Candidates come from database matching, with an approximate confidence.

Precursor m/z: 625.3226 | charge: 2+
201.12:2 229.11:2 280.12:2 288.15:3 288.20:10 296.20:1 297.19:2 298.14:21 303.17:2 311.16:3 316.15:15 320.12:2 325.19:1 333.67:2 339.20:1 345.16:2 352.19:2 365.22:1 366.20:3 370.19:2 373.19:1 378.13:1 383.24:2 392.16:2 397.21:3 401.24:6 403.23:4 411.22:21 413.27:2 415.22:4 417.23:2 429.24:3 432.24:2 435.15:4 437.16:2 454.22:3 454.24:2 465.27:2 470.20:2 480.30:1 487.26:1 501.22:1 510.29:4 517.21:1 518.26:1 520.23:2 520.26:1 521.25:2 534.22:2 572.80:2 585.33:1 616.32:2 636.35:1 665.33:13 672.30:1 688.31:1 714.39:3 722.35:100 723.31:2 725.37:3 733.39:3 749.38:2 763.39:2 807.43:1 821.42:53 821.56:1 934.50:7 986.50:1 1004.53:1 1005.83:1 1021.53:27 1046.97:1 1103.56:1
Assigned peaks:
mz,ion
722.35,y6
821.42,y7
1021.53,y9
298.14,b3-H2O
411.22,b4-H2O
316.15,b3
665.33,y5
288.20,y2
934.50,y8
403.23,y3
510.29,b5-H2O
435.15,int GFDD
429.24,b4
714.39,b7-H2O
288.15,a3
201.12,a2
616.32,precursor-H2O++
229.11,b2
501.22,y4-NH3
378.13,int FDD
518.26,y4
585.33,b6
Interpretation: DISLVGFDDIR [99%]
Precursor mass error: -3.5 ppm; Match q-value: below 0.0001; Protein match: LacI-family transcriptional regulator (CCNA_01699, A0A0H3CA26); Observed mass: 1248.631 Da

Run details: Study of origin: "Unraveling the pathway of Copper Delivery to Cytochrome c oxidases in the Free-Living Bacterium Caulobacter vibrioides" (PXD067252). Sample origin: Caulobacter vibrioides NA1000. The sample: strain: NA1000; material: whole cells. Proteolysis: trypsin. The mass spectrometer used for acquisition was timsTOF Pro.